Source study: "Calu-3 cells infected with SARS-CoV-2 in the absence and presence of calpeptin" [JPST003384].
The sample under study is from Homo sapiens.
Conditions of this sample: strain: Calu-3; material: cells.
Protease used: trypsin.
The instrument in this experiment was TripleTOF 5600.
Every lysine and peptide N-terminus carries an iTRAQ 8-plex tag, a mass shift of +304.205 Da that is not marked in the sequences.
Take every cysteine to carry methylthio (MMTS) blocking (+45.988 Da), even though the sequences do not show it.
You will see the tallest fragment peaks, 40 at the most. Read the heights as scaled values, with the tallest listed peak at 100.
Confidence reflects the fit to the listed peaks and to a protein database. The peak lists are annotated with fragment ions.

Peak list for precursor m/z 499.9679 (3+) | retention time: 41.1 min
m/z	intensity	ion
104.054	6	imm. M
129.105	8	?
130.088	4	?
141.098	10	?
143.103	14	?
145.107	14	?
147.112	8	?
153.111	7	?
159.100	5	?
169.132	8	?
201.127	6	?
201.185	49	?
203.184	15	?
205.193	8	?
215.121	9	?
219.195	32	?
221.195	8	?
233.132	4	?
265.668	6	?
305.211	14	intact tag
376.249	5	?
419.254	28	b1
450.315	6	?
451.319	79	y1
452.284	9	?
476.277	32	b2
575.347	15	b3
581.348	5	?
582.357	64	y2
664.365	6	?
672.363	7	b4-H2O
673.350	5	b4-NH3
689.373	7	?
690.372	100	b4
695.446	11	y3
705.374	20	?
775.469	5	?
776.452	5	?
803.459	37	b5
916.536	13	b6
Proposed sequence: NGVDLLMK [99%]
Chemical formula: C52[13C]14H116N16[15N]2O18S
Monoisotopic mass: 1496.8846 Da
Precursor error: -1.8 ppm
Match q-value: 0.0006
Order not fixed by the main ion series: none